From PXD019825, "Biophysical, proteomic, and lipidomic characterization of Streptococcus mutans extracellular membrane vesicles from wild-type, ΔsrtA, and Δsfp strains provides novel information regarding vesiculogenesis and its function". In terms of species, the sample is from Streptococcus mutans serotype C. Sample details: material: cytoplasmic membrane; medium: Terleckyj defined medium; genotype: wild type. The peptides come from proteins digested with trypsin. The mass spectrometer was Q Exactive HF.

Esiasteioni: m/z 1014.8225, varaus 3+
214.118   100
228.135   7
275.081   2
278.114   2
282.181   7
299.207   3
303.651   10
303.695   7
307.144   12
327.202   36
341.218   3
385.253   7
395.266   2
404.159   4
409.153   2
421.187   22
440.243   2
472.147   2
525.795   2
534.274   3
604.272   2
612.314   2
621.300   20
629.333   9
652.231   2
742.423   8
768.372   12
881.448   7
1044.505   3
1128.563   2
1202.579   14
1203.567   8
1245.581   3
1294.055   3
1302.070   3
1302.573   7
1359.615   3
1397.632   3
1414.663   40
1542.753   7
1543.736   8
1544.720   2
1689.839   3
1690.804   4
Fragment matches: 307.14 y2; 421.19 y3; 534.27 y4; 621.30 y5; 768.37 y6; 881.45 y7; 1044.51 y8; 1202.58 y10; 1414.66 y12; 1542.75 y13; 1689.84 y14; 1302.07 y22++; 214.12 b2; 327.20 b3; 404.16 y3-NH3; 604.27 y5-NH3; 1397.63 y12-NH3; 299.21 a3; 228.14 NI internal; 275.08 NC[Carbamidomethyl] internal; 278.11 YN internal; 341.22 NII internal; 409.15 YNM internal; 1302.57 y22++ iso1
Assignment: VNIINGNGYYNMFKPDGTYLFSINC[Carbamidomethyl]K [99%]
PTMs: carbamidomethylation on C25; Precursor mass error: +1.4 ppm; Share of listed intensity explained: 77%; From protein: Mid-cell-anchored protein Z (mapZ, A0AAX1JZV0); Protein positions: 504-529; Measured neutral mass: 3041.446 Da